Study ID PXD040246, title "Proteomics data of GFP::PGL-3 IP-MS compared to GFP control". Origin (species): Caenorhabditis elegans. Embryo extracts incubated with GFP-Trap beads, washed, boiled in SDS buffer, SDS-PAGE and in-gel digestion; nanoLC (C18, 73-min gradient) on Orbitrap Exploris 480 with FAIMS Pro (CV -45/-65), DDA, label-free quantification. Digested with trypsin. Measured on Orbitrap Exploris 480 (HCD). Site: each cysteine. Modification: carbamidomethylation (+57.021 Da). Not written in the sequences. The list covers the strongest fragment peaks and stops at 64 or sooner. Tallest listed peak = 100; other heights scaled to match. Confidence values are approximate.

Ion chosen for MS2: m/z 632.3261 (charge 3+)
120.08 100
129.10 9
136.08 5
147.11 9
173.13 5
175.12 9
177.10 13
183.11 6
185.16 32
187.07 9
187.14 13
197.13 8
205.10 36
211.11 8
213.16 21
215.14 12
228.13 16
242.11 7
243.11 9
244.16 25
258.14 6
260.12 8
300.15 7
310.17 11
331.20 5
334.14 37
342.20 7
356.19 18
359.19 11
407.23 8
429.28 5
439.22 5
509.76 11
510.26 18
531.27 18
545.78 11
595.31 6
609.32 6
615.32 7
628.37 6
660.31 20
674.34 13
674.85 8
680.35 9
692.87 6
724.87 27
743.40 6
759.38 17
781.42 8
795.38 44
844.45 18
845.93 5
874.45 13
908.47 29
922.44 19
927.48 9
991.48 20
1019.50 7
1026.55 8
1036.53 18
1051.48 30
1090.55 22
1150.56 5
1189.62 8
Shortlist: {"FGEITSAVVM(ox)TDAQGKPK": 0.99}
Mods: oxidation on M10
Bond coverage: 14 of 17
Organism: Caenorhabditis elegans
Precursor neutral mass: 1893.956 Da
Fragment annotation: 147.11: y1, 244.16: y2, 429.28: y4, 628.37: y6, 743.40: y7, 844.45: y8, 991.48: y9, 1090.55: y10, 545.78: y10++, 1189.62: y11, 595.31: y11++, 674.34: y13++, 724.87: y14++, 781.42: y15++, 845.93: y16++, 874.45: y17++, 205.10: b2, 334.14: b3, 129.10: y1-H2O, 927.48: y9-CH4SO, 1026.55: y10-CH4SO, 692.87: y14-CH4SO++, 177.10: a2, 187.07: internal GE, 187.14: internal IT-CO, 197.13: internal IT-H2O, 215.14: internal IT, 242.11: internal TSA-H2O, 258.14: internal SAV, 260.12: internal TSA, 300.15: internal GEI, 120.08: imm. F